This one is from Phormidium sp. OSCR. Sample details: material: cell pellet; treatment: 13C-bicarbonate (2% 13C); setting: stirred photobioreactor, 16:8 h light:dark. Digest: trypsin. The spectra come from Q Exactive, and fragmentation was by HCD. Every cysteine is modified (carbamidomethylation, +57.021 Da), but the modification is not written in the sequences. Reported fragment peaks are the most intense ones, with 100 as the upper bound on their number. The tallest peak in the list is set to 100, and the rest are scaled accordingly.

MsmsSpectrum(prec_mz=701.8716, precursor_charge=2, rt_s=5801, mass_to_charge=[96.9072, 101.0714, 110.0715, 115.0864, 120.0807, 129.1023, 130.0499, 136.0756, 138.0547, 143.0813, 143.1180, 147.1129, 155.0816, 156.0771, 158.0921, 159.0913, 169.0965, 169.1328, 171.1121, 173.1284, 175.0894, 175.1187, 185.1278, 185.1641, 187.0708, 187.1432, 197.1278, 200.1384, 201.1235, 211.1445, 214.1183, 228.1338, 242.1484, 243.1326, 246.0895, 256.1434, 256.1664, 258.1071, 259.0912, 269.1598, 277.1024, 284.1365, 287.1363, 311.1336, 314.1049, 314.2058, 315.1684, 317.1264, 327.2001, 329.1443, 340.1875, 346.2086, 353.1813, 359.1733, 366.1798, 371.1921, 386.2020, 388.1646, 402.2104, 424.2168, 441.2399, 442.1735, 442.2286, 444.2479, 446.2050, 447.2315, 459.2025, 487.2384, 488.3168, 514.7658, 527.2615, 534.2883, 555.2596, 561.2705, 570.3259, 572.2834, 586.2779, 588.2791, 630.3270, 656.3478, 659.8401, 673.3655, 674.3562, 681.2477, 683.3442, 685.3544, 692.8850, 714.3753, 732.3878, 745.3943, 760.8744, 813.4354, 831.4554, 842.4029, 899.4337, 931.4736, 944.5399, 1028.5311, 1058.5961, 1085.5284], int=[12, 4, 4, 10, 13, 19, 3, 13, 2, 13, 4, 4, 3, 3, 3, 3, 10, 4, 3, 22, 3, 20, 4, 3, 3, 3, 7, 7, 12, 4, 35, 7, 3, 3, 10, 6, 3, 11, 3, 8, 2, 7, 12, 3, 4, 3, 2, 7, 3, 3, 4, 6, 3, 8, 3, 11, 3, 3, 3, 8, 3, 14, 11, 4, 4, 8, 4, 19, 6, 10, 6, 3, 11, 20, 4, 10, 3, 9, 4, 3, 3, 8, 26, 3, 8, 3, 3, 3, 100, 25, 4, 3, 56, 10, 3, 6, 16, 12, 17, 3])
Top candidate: AAAMNIVPTSTGAAK, almost certain
Monoisotopic mass: 1401.7286 Da | Precursor error: +0.0 ppm | Matched intensity: 39% | Bond coverage: 8 of 14 | Order taken from the database: M4-N5, P8-T9, S10-T11, G12-A14
Assigned peaks:
732.3878  y8
831.4554  y9
214.1183  b3
129.1023  y1-18
944.5399  y10
442.1735  b5-17
143.0813  b2
201.1235  y2-17
555.2596  b6-17
115.0864  a2
572.2834  b6
359.1733  internal MNI
317.1264  internal AMN
200.1384  y2-18
346.2086  y4
459.2025  b5
147.1129  y1
534.2883  y6
388.1646  internal AAMN
327.2001  internal NIV
714.3753  y8-18